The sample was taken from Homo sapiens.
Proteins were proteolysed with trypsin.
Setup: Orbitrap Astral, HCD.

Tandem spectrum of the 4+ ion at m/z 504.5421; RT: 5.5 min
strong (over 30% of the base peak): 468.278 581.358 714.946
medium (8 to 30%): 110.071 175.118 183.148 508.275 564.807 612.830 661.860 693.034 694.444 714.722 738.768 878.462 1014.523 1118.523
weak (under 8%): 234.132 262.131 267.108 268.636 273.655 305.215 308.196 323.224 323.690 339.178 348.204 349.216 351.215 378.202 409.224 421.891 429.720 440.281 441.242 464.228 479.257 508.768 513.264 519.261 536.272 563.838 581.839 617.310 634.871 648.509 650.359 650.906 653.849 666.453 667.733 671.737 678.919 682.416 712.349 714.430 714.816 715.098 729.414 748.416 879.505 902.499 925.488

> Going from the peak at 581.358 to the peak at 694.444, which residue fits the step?
They sit 113.086 apart, and that matches leucine or isoleucine (L/I) (residue mass 113.084).

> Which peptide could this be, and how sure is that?
1. [TMTpro]-YLLPPIHEVIHSHR (0.99)

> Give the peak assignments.
y1 175.118; y4 536.272; y4 2+ 268.636; y6 748.416; y8 1014.523; y10 2+ 612.830; y11 3+ 441.242; b1 468.278; b2 581.358; b3 694.444; a1 440.281; a3 666.453; int. LPP 308.196; int. PIH 348.204; int. IHEV 479.257; immonium H 110.071; whole tag 305.215

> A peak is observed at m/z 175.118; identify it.
It is y1 at m/z 175.118: the last residue (R), charge 1+.

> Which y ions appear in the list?
y1, y4, y6, y8, y10 and y11.

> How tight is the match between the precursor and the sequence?
The calculated value is m/z 504.5432, and the resulting error is -2.2 ppm.

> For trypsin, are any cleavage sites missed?
No site was missed.